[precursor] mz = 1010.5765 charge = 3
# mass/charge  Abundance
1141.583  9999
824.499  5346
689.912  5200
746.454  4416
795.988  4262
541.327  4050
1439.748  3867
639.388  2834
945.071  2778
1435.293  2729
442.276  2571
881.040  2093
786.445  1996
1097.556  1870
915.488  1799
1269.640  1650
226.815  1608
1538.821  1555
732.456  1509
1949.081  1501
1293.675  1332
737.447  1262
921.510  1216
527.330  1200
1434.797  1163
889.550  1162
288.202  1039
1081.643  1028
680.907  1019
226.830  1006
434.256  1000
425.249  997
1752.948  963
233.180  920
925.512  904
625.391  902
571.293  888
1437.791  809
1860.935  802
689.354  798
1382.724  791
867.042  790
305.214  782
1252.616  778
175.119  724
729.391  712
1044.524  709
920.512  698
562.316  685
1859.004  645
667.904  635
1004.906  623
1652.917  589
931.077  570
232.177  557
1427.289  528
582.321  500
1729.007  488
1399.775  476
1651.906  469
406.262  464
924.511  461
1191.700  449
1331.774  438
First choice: [+304.2071]-EQSK[+304.2071]PVTIVGLQPEEGSSIPGIR
Estimated confidence: almost certain
Close rivals: none
PTMs: a TMTpro tag on the N-terminus and a TMTpro tag on K4
Precursor mass error: +0.8 ppm
Intensity explained: 72%
Bond coverage: 16 of 22
Neutral mass: 3028.708 Da
Residues the ladder does not order: S3-K4, P5-V6, G16-I19, P20-G21
Fragment ions:
175.119 y1+
288.202 y2+
305.214 intact tag
406.262 a1+
425.249 y4-NH3+
434.256 b1+
442.276 y4+
541.327 b4++
562.316 b2+
571.293 y11++
639.388 b6++
680.907 b7-H2O++
689.912 b7++
737.447 b8-H2O++
746.454 b8++
786.445 y8+
795.988 b9++
824.499 b10++
881.040 b11++
915.488 y9+
945.071 b12++
1004.906 prec-NH3+++
1044.524 y10+
1081.643 b4+
1141.583 y11+
1252.616 y12-NH3+
1269.640 y12+
1382.724 y13+
1439.748 y14+
1538.821 y15+
1651.906 y16+
1652.917 y16+ M+1
1752.948 y17+
1949.081 y19+
Likely also present: [+304.2071]-GGYFPVPPVDSAQDIR, 2+, precursor 1011.53. Ions: b3+ 582.321, y6+ 689.354, b4+ 729.391, b6+ 925.512, y10+ 1097.556, y12+ 1293.675

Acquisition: Enzymatic digestion was performed using trypsin. Acquisition instrument: Orbitrap Fusion Lumos.